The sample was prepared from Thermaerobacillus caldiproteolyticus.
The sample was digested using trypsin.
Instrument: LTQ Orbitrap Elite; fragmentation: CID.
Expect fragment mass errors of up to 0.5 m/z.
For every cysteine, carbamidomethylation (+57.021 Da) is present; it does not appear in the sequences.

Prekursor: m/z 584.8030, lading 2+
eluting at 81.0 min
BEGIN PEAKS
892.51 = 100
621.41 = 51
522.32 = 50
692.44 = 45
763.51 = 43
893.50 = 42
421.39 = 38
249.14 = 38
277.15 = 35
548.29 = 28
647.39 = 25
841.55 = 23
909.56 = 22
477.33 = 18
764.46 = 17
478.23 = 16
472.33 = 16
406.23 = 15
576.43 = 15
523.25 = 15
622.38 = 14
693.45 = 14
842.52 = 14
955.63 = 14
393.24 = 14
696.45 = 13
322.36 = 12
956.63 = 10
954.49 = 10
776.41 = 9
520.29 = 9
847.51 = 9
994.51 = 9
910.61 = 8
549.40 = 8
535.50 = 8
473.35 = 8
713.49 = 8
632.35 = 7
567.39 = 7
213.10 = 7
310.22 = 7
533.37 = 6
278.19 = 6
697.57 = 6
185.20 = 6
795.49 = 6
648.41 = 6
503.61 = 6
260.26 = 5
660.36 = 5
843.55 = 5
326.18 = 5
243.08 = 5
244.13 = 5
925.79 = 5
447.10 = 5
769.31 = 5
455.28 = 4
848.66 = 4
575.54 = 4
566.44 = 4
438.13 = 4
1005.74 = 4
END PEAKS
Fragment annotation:
mz,ion
322.36,y2
393.24,y3
522.32,y4
621.41,y5
692.44,y6
763.51,y7
892.51,y8
277.15,b2
406.23,b3
477.33,b4
548.29,b5
647.39,b6
776.41,b7
847.51,b8
994.51,b9
249.14,a2
520.29,a5
523.25,y4+i
549.40,b5+i
622.38,y5+i
648.41,b6+i
693.45,y6+i
764.46,y7+i
848.66,b8+i
893.50,y8+i
Peptide matches: {"YLEAAVEAFR": "99%"}
Molecular formula: C54H81N13O16; Error: -0.8 ppm; Intensity explained: 65%; Cleavages seen: 8 of 9; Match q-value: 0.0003; Species: Thermaerobacillus caldiproteolyticus; Stretches of unproven order: Y1-L2